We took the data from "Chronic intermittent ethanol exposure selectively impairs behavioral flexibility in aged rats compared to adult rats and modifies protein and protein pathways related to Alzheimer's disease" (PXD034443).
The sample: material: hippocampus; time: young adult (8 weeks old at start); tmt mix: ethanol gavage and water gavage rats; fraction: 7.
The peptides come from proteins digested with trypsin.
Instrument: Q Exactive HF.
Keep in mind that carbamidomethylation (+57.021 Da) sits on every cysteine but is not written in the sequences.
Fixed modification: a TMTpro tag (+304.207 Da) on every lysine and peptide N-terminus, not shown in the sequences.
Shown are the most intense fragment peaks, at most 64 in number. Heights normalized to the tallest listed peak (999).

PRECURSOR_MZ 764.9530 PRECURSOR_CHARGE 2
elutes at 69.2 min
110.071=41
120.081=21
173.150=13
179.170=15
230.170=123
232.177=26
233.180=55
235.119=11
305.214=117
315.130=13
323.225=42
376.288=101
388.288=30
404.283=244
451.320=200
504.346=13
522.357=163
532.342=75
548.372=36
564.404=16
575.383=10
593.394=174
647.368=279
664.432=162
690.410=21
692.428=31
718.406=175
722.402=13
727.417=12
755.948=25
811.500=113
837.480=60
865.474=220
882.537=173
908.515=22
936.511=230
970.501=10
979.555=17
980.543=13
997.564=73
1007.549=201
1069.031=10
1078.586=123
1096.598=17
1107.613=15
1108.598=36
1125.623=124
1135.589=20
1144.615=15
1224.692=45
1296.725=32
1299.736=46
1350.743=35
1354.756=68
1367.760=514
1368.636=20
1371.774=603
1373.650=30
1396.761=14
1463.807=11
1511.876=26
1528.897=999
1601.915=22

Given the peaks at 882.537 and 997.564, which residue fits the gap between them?
gap=115.027; residue=aspartate (D); residue mass=115.027

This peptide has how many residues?
It contains 9 residues.

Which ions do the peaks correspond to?
120.08,imm. F
305.21,cleaved tag
315.13,int. QDA
376.29,a1
404.28,b1
451.32,y1
504.35,a2
522.36,y2
532.34,b2
575.38,y3-H2O
593.39,y3
647.37,b3
664.43,y4
690.41,a4
718.41,b4
755.95,prec-H2O 2+
811.50,y5
837.48,a5
865.47,b5
882.54,y6
908.52,a6
936.51,b6
979.56,y7-H2O
980.54,y7-NH3
997.56,y7
1007.55,b7
1078.59,b8
1107.61,y8-H2O
1108.60,y8-NH3
1125.62,y8
1528.90,prec

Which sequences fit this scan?
VQDAFAAAK
Chance of being right: 99%

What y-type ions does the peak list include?
y1, y2, y3, y4, y5, y6, y7 and y8.

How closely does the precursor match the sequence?
m/z (calc) = 764.9526; error = +0.5 ppm.

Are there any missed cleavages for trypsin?
The peptide contains none.